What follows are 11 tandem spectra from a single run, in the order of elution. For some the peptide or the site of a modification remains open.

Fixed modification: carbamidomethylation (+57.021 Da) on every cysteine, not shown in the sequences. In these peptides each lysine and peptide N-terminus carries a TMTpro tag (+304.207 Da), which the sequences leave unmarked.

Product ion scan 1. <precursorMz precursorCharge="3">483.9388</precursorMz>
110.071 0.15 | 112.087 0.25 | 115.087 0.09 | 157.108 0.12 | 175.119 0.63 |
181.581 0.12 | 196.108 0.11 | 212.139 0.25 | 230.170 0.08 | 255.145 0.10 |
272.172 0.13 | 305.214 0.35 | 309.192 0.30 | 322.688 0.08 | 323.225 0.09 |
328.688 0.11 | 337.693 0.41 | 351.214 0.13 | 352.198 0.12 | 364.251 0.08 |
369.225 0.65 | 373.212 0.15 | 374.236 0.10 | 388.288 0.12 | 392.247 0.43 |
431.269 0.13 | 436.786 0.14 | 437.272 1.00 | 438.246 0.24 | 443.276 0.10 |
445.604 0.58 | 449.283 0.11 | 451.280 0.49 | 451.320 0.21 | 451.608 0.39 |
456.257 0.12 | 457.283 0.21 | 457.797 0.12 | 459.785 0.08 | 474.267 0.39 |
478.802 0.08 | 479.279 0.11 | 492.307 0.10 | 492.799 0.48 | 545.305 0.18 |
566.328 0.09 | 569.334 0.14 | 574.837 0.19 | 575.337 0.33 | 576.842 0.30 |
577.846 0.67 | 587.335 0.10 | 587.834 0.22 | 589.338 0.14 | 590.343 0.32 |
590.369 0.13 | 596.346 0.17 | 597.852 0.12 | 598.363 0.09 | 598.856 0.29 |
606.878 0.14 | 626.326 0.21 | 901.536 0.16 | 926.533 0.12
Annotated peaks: 112.09: immonium R-NH3; 157.11: y1-H2O; 175.12: y1; 255.15: y2-NH3; 272.17: y2; 305.21: intact tag; 351.21: y3-H2O; 352.20: y3-NH3; 364.25: a1; 369.23: y3; 392.25: b1; 438.25: y4-H3PO4; 449.28: b5-NH3^2+; 451.28: precursor-H3PO4^3+; 457.80: b5^2+; 492.31: b6-H3PO4^2+
Plausible peptides:
* SPLRRS[Phospho]PPR (prob. 99%)
Modified residues: phosphorylation on S6
Theoretical neutral mass: 1448.7938 Da
Protein match: RNA-binding protein 14 (RBM14, Q96PK6)
Organism: Homo sapiens
Order taken from the database: P2-R5

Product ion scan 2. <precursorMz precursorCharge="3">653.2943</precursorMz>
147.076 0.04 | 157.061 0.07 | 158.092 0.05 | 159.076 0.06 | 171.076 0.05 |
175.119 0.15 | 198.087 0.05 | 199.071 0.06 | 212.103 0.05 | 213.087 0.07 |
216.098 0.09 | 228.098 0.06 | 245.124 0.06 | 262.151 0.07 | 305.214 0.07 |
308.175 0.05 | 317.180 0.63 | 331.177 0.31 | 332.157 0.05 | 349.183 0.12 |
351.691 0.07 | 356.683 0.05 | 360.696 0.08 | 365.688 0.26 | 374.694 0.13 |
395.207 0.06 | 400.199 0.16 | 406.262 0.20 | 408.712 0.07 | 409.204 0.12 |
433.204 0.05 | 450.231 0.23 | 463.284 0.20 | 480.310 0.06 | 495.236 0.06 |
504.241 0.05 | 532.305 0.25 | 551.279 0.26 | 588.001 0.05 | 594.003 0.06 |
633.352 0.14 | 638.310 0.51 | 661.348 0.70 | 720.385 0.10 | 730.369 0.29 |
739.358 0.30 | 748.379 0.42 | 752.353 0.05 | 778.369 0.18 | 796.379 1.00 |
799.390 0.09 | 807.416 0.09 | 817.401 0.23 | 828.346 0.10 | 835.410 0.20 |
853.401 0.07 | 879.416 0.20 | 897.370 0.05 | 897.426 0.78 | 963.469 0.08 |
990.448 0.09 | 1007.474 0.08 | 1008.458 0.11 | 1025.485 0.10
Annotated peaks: 158.09: y1-NH3; 159.08: internal-TG; 175.12: y1; 198.09: internal-SQ-H2O; 216.10: internal-SQ; 245.12: y2-NH3; 262.15: y2; 305.21: intact tag; 332.16: y3-NH3; 349.18: y3; 406.26: b1; 433.20: y4-NH3; 450.23: y4; 463.28: b2; 504.24: y10-H2O^2+; 532.31: b3-H3PO4; 551.28: y5; 638.31: y6; 661.35: b4-H3PO4; 739.36: y7; 748.38: b5-H3PO4; 778.37: y8-H2O; 796.38: y8; 828.35: b5-H2O; 835.41: b6-H3PO4; 879.42: y9-H2O; 897.43: y9; 963.47: b7-H3PO4; 1007.47: y10-H2O; 1008.46: y10-NH3; 1025.49: y10
Plausible peptides:
* TGS[Phospho]ESSQTGTSTTSSR (prob. 98%)
Modified residues: phosphorylation on S3
Theoretical neutral mass: 1956.8598 Da
Protein match: Eukaryotic translation initiation factor 4B (EIF4B, P23588)
Organism: Homo sapiens
Order taken from the database: S3-S6

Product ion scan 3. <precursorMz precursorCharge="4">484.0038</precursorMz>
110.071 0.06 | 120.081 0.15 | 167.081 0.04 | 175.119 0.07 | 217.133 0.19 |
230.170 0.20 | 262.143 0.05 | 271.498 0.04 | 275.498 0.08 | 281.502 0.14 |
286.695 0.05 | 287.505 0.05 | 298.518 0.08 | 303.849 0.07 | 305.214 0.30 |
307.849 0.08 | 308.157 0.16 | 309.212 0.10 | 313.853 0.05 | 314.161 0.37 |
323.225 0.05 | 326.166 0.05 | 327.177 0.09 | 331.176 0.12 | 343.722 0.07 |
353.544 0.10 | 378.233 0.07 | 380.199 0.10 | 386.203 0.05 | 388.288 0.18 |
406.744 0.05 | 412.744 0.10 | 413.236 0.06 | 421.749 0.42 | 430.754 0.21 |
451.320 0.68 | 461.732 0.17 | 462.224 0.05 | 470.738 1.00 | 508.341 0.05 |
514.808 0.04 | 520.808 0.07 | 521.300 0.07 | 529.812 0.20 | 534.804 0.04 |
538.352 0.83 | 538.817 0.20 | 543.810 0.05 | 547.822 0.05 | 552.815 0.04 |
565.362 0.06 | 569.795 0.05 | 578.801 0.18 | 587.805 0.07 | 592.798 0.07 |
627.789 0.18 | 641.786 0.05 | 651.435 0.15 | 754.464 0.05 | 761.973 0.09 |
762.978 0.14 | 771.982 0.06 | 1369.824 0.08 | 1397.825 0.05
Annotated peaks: 120.08: immonium F; 262.14: b3^3+; 305.21: intact tag; 309.21: b2^2+; 343.72: b3-H3PO4^2+; 451.32: y1; 470.74: b5-H3PO4^2+; 538.35: y2; 592.80: b7-H3PO4^2+; 641.79: b7^2+; 651.44: y3
Plausible peptides:
* RRS[Phospho]SS[Phospho]PFLSK (prob. 75%)
* RRS[Phospho]S[Phospho]SPFLSK (prob. 15%)
* RRSS[Phospho]S[Phospho]PFLSK (prob. 10%)
These differ only in where the modification sits.
Protein match: Cyclin-dependent kinase 12 (CDK12, Q9NYV4)
Organism: Homo sapiens

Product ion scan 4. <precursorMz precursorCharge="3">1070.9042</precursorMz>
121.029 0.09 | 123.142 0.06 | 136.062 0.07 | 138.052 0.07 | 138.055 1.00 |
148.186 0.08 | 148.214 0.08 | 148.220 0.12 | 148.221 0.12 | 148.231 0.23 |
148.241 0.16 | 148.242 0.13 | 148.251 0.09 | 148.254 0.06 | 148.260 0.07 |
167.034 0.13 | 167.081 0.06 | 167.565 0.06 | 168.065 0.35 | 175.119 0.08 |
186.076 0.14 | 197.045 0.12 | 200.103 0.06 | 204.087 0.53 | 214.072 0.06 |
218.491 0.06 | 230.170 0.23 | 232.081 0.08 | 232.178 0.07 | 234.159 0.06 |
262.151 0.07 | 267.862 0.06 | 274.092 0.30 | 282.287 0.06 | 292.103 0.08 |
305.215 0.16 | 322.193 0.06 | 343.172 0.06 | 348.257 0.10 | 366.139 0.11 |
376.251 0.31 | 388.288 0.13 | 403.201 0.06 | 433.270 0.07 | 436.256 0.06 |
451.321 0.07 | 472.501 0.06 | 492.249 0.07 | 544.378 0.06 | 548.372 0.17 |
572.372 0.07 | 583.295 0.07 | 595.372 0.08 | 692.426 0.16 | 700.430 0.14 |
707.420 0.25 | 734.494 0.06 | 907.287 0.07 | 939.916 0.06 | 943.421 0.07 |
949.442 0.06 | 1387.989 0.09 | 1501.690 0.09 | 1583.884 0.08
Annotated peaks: 305.22: intact tag; 348.26: a1; 376.25: b1; 451.32: y1; 544.38: a3; 572.37: b3; 595.37: y3; 692.43: y4; 700.43: b4; 1583.88: y10
Plausible peptides:
* APVQPQQS[Phospho]PAAAPGGTDEKPSGK (prob. 90%)
Modified residues: phosphorylation on S8
Theoretical neutral mass: 3209.6903 Da
Protein match: 26S proteasome non-ATPase regulatory subunit 2 (PSMD2, Q13200)
Organism: Homo sapiens
Order taken from the database: P2-V3, P5-P13, G14-K19, S21-G22

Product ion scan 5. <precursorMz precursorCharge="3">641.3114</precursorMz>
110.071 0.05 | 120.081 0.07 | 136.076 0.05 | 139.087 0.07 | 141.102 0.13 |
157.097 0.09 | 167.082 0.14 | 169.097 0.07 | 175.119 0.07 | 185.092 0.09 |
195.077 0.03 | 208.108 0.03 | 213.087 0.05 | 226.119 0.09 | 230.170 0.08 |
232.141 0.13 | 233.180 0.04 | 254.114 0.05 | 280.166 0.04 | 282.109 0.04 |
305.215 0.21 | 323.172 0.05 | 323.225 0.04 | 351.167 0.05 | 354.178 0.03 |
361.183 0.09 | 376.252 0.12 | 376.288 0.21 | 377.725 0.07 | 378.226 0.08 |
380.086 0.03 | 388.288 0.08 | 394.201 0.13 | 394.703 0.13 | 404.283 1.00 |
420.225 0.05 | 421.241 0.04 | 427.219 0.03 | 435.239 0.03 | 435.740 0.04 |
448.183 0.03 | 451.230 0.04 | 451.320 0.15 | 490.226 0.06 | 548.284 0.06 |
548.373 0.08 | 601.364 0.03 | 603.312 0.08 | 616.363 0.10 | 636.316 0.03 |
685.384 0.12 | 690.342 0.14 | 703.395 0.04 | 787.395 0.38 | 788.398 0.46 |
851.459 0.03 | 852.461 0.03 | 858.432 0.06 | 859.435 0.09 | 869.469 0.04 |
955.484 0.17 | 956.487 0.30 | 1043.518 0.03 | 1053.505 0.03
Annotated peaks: 141.10: internal-PA-CO; 157.10: internal-SP-CO; 167.08: internal-SP-H2O; 169.10: internal-PA; 175.12: y1; 185.09: internal-SP; 213.09: internal-PD; 232.14: y2; 305.22: intact tag; 361.18: y3; 376.29: a1; 394.20: y7^2+; 394.70: y7^2+ isotope; 404.28: b1; 427.22: internal-PSLE; 490.23: y4; 603.31: y5; 616.36: b3; 685.38: b4-H2O; 690.34: y6; 703.40: b4; 787.40: y7; 858.43: y8; 869.47: b6-H3PO4; 955.48: y9
Plausible peptides:
* VPDSPS[Phospho]PAPSLEEGR (prob. 85%)
* VPDS[Phospho]PSPAPSLEEGR (prob. 10%)
These differ only in where the modification sits.
Modified residues: phosphorylation on S6
Theoretical neutral mass: 1920.9155 Da
Protein match: Dachshund homolog 1 (DACH1, Q9UI36)
Organism: Homo sapiens
Order taken from the database: P2-D3, P5-S6

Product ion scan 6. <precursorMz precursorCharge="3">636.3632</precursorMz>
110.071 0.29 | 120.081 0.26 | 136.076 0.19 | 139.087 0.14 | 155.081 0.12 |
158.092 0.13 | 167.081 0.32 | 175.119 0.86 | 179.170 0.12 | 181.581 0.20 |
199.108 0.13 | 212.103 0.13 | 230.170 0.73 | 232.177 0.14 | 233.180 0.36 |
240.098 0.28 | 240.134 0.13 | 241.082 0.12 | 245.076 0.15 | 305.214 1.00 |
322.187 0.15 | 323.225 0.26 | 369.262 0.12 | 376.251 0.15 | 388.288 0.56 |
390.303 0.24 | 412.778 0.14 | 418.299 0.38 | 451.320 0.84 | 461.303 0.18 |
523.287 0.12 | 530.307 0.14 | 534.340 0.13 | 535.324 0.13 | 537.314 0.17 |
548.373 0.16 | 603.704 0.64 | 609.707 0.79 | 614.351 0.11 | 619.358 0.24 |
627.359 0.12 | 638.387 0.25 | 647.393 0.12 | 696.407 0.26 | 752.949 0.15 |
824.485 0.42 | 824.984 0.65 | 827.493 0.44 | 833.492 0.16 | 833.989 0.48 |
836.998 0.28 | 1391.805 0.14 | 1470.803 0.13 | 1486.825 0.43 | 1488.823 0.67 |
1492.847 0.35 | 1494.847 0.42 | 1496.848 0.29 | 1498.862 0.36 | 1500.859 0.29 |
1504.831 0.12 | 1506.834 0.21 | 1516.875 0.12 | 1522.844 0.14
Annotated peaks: 120.08: immonium F; 158.09: y1-NH3; 175.12: y1; 305.21: intact tag; 390.30: a1; 418.30: b1; 534.34: y4; 603.70: precursor-H3PO4^3+; 614.35: b6-H2O^2+; 638.39: b7-H3PO4^2+; 696.41: y10-H3PO4^2+; 1391.81: y10-H3PO4; 1486.83: b8
Plausible peptides:
* IGS[Phospho]KGNQIFVR (prob. 90%)
Modified residues: phosphorylation on S3
Theoretical neutral mass: 1906.0687 Da
Protein match: Myelin expression factor 2 (MYEF2, Q9P2K5)
Organism: Homo sapiens
Order taken from the database: G2-Q7, F9-V10

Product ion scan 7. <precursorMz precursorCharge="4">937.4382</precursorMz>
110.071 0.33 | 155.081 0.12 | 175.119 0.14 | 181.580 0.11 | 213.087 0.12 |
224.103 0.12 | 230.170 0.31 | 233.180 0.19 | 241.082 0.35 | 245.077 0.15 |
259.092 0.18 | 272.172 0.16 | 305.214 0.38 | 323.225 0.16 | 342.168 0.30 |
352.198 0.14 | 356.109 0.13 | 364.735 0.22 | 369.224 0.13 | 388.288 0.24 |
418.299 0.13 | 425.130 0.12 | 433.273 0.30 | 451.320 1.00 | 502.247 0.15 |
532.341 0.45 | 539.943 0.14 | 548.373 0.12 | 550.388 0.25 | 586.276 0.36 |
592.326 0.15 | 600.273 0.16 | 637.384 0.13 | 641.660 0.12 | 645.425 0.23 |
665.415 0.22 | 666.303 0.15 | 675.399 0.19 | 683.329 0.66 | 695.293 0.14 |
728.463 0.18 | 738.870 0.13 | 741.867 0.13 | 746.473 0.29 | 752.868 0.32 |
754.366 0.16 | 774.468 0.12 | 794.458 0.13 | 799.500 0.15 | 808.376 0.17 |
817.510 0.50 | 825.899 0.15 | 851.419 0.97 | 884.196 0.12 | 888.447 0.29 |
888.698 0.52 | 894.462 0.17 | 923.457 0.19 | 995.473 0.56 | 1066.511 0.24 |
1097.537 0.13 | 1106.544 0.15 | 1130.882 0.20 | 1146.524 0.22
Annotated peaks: 155.08: internal-PG; 175.12: y1; 241.08: internal-EE-H2O; 245.08: internal-ED; 259.09: internal-EE; 272.17: y2; 305.21: intact tag; 342.17: y6^2+; 433.27: b1; 532.34: b2; 586.28: y5; 645.43: b3; 666.30: y6-NH3; 683.33: y6; 728.46: b4-H2O; 746.47: b4; 754.37: y7; 799.50: b5-H2O; 817.51: b5; 851.42: y8; 923.46: b15-H2O^2+; 995.47: y10; 1066.51: y11; 1106.54: b19-H3PO4^2+; 1146.52: b19-H2O^2+
Plausible peptides:
* QVLTAPGS[Phospho]AGQPRSEDEDSLEEAGSPAPGPCPR (prob. 60%)
* QVLTAPGSAGQPRS[Phospho]EDEDSLEEAGSPAPGPCPR (prob. 15%)
* QVLTAPGSAGQPRSEDEDS[Phospho]LEEAGSPAPGPCPR (prob. 15%)
These differ only in where the modification sits.
Protein match: Kelch domain-containing protein 4 (KLHDC4, Q8TBB5)
Organism: Homo sapiens

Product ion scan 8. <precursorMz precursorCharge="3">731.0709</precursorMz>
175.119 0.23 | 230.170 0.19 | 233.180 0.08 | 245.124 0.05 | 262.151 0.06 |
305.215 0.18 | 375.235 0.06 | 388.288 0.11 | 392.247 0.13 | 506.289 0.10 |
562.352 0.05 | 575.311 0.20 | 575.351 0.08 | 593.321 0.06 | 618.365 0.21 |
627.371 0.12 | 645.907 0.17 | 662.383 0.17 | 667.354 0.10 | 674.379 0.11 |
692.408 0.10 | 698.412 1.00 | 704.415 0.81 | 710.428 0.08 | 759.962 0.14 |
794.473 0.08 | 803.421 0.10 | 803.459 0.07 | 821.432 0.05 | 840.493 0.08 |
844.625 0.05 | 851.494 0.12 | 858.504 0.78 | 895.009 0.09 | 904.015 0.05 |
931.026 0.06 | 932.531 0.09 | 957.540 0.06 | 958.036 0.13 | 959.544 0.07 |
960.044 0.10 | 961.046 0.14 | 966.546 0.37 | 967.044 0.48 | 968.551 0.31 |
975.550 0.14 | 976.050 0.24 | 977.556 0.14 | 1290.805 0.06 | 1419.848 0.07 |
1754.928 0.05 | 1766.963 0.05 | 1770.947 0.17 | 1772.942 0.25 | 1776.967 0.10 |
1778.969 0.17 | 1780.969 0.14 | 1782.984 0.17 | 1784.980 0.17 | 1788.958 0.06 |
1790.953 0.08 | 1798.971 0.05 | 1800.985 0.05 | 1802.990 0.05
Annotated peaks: 175.12: y1; 245.12: y2-NH3; 262.15: y2; 305.22: intact tag; 375.24: y3; 392.25: b1; 506.29: b2; 562.35: internal-EK; 575.31: b3-H3PO4; 575.35: y5; 618.37: b6-H3PO4^2+; 645.91: y9^2+; 662.38: y6; 667.35: b6^2+; 674.38: b4-H3PO4; 698.41: precursor-H3PO4^3+; 710.43: y10^2+; 759.96: y11^2+; 794.47: y12-H3PO4^2+; 803.42: b5-H3PO4; 803.46: b10-H3PO4^2+; 840.49: y8-H2O; 851.49: y13-H3PO4^2+; 858.50: y8; 1290.81: y9; 1419.85: y10; 1798.97: b11-H2O
Plausible peptides:
* SNS[Phospho]VEKPVSSILSR (prob. 99%)
Modified residues: phosphorylation on S3
Theoretical neutral mass: 2190.1906 Da
Protein match: Ena/VASP-like protein (EVL, Q9UI08)
Organism: Homo sapiens
Order taken from the database: P7-V8, S10-I11

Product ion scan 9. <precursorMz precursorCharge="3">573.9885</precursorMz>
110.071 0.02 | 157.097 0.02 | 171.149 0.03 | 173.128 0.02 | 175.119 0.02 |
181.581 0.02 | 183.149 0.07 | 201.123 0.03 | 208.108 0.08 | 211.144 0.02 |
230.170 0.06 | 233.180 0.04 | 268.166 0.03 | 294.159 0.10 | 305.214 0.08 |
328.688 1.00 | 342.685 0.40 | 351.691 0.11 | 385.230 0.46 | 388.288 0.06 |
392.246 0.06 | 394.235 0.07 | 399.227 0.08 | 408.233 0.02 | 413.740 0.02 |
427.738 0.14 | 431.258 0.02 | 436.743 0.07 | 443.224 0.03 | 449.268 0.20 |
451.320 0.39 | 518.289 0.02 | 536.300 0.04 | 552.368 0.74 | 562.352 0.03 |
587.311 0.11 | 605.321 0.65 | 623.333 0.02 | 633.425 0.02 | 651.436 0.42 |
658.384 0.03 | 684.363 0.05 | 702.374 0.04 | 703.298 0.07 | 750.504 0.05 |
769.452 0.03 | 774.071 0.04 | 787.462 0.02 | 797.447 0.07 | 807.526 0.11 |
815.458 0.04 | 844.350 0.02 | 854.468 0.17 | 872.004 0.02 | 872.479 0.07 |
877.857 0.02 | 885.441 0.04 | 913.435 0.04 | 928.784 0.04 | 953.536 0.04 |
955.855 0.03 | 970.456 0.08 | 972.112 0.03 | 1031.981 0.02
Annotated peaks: 157.10: internal-GV; 173.13: internal-VT-CO; 183.15: internal-PL-CO; 201.12: internal-VT; 211.14: internal-PL; 268.17: internal-PLG; 305.21: intact tag; 392.25: b1; 431.26: b2-H2O; 449.27: b2; 451.32: y1; 518.29: b3-H2O; 536.30: b3; 552.37: y2; 605.32: b4-H3PO4; 633.43: y3-H2O; 651.44: y3; 702.37: b5-H3PO4; 703.30: b4; 750.50: y4; 807.53: y5; 815.46: b6-H3PO4; 872.48: b7-H3PO4; 885.44: a6; 913.44: b6; 970.46: b7
Plausible peptides:
* SGSS[Phospho]PLGVVTK (prob. 98%)
Modified residues: phosphorylation on S4
Theoretical neutral mass: 1718.9465 Da
Protein match: Zinc finger protein 516 (ZNF516, Q92618)
Organism: Homo sapiens
Order taken from the database: P5-L6

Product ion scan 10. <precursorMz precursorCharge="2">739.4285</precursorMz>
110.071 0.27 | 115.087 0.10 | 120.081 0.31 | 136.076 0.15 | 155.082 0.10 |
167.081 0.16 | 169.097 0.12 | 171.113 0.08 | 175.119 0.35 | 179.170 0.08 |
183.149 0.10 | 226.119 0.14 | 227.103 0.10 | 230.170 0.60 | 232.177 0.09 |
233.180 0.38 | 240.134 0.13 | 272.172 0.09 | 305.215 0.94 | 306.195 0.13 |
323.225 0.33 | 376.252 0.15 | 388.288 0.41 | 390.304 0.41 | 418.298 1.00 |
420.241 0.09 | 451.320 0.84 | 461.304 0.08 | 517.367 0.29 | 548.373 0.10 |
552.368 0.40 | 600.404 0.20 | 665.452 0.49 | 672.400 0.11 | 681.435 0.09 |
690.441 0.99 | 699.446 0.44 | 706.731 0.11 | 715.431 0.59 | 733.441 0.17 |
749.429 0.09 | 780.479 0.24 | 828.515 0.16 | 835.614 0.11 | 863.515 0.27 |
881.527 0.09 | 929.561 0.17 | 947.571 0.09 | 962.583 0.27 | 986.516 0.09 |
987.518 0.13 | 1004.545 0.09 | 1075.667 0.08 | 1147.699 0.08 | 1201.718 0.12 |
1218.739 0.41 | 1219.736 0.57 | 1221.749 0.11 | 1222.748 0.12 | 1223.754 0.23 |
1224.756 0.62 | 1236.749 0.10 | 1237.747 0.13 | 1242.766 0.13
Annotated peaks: 305.22: intact tag; 390.30: a1; 418.30: b1; 451.32: y1; 517.37: b2; 552.37: y2; 600.40: b3-H3PO4; 665.45: y3; 690.44: precursor-H3PO4^2+; 715.43: b4-H3PO4; 780.48: y4; 828.52: b5-H3PO4; 863.52: y5-H3PO4; 929.56: b6-H3PO4; 962.58: y6-H3PO4
Plausible peptides:
* LVT[Phospho]DLTK (prob. 98%)
Modified residues: phosphorylation on T3
Theoretical neutral mass: 1476.8450 Da
Order taken from the database: none

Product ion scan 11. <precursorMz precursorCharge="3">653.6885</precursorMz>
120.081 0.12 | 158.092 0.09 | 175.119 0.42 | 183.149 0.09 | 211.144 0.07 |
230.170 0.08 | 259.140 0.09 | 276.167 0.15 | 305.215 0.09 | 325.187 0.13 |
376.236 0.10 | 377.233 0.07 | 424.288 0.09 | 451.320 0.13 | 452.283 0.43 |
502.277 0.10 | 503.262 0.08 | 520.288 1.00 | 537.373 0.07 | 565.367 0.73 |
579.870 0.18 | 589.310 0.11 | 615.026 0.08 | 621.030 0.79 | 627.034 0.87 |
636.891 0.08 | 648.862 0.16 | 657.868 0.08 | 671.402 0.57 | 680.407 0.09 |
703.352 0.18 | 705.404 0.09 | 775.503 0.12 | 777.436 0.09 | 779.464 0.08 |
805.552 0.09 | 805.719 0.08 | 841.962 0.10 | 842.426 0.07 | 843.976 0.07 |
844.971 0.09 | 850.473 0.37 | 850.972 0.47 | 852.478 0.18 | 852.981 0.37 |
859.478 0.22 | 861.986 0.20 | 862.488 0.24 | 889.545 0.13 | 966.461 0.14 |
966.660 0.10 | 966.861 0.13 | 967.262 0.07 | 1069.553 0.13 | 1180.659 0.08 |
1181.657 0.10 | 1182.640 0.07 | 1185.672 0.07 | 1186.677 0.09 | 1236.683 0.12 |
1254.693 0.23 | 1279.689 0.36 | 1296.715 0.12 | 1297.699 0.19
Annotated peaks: 120.08: immonium F; 158.09: y1-NH3; 175.12: y1; 183.15: internal-LP-CO; 211.14: internal-LP; 259.14: y2-NH3; 276.17: y2; 305.22: intact tag; 325.19: internal-PLN; 424.29: a1; 452.28: b1; 502.28: y4-H2O; 503.26: y4-NH3; 520.29: y4; 537.37: a2; 565.37: b2; 579.87: b7^2+; 589.31: y5-H3PO4; 621.03: precursor-H3PO4^3+; 636.89: b8^2+; 648.86: y11-H3PO4^2+; 671.40: b9-H3PO4^2+; 703.35: y6-H3PO4; 705.40: y12-H3PO4^2+; 775.50: b4; 889.55: b5; 1296.72: y11-H3PO4
Plausible peptides:
* FLPLNIRNS[Phospho]PFTR (prob. 99%)
Modified residues: phosphorylation on S9
Theoretical neutral mass: 1958.0464 Da
Protein match: E3 ubiquitin-protein ligase RBBP6 (RBBP6, Q7Z6E9)
Organism: Homo sapiens
Order taken from the database: P3-L4, I6-R7, P10-F11

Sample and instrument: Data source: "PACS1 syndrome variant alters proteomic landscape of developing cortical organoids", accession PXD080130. This sample is of Homo sapiens origin. The digesting enzyme was trypsin. Mass spectrometer Orbitrap Fusion Lumos, fragmentation HCD.